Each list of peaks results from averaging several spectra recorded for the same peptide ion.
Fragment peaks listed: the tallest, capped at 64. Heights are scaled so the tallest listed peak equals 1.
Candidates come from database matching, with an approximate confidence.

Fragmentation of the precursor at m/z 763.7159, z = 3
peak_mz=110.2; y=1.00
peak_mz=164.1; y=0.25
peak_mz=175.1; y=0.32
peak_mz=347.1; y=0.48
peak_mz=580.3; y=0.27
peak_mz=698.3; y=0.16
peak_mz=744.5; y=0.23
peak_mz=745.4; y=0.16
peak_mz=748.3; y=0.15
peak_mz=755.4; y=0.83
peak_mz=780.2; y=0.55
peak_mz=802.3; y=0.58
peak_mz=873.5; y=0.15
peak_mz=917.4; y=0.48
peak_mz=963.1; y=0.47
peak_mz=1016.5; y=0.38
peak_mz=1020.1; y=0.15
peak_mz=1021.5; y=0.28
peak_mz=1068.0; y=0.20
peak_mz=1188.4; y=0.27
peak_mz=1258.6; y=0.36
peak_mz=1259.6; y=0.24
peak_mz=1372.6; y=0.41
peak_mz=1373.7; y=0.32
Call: HVQSAEQHNQDVNSLGLVSAR
Confidence in the match: 90%
Mods: none
Calculated monoisotopic mass: 2288.1258 Da
Bonds covered: 7 of 20
Order not shown by the fragments: H1-Q3, S4-Q7, D11-N13, S14-A20
Marked peaks: 175.1 (y1); 347.1 (b3-18); 580.3 (b10^2); 698.3 (y7-17); 744.5 (b13^2); 755.4 (y14^2); 780.2 (b7); 802.3 (y8); 917.4 (b8); 963.1 (y18^2); 1068.0 (y20-17^2 or y20-18^2); 1258.6 (y12); 1259.6 (y12 M+1); 1372.6 (y13); 1373.7 (y13 M+1)

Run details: Derived from Zea mays. The method of fragmentation was HCD. The fragment scans are low resolution (about ±0.5 m/z).